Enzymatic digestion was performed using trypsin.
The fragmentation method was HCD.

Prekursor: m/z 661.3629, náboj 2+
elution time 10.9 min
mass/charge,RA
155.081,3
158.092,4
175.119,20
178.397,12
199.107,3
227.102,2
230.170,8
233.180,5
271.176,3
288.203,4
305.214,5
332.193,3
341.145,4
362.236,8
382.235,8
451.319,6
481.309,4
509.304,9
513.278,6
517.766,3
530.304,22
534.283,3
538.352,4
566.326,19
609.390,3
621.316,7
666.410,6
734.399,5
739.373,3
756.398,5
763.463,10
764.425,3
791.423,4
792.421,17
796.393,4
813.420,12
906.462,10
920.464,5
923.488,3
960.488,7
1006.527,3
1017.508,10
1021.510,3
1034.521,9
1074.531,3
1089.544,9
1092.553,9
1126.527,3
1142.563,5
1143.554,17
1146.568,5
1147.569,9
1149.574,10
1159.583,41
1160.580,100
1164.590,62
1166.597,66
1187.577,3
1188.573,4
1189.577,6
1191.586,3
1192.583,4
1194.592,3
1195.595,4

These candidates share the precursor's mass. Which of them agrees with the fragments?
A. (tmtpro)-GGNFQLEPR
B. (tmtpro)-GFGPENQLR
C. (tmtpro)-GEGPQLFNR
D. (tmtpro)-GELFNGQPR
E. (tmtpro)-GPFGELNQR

B. Match counts for b and y ions: 3 for A, 12 for B, 3 for C, 3 for D and 5 for E.

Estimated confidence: 0.99
Ions assigned: y1-NH3 158.092, y1 175.119, y2-NH3 271.176, y2 288.203, intact tag 305.214, int PEN 341.145, b1 362.236, a2 481.309, b2 509.304, y4-NH3 513.278, y4 530.304, b3 566.326, y6-NH3 739.373, y6 756.398, a5 764.425, b5 792.421, y7-NH3 796.393, y7 813.420, b6 906.462, y8 960.488, a7 1006.527, b7 1034.521